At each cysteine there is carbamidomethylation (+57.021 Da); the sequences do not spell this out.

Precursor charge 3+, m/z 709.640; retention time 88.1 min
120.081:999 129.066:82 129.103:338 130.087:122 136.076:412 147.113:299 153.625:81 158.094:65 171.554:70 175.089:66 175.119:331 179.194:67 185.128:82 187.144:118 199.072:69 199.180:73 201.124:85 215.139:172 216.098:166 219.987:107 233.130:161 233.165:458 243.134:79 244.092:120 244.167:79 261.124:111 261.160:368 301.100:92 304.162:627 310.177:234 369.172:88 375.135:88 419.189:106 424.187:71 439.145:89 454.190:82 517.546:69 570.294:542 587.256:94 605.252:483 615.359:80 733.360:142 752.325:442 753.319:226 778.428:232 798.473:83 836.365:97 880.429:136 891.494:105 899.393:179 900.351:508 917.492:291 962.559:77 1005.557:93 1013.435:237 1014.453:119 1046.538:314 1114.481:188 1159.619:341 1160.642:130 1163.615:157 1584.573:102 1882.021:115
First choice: AMGHGTDTEITNFFGEDER (confident, 99%)
Mods: none; Calculated mass: 2125.9011 Da; Intensity explained: 37%; Bonds covered: 10 of 18; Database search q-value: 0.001; Residues the ladder does not order: A1-G5, T6-E9, G15-E16
Peak labels: 120.08 is imm. F, 158.09 is y1-NH3+, 175.09 is a2+, 175.12 is y1+, 304.16 is y2+, 419.19 is y3+, 454.19 is b5+, 605.25 is y5+, 752.33 is y6+, 753.32 is b14-NH3++, 899.39 is y7+, 900.35 is b9+, 1013.44 is b10+, 1114.48 is b11+

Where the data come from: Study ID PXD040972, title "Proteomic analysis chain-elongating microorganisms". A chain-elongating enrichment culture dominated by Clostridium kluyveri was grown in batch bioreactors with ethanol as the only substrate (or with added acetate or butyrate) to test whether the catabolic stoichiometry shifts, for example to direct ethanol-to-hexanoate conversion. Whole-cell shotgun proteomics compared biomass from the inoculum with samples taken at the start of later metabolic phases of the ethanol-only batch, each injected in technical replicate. The sample: organism: Clostridium kluyveri-dominated enrichment culture; material: cell pellet; medium: mineral medium. The peptides come from proteins digested with trypsin. Instrument: Q Exactive (fragmentation by HCD).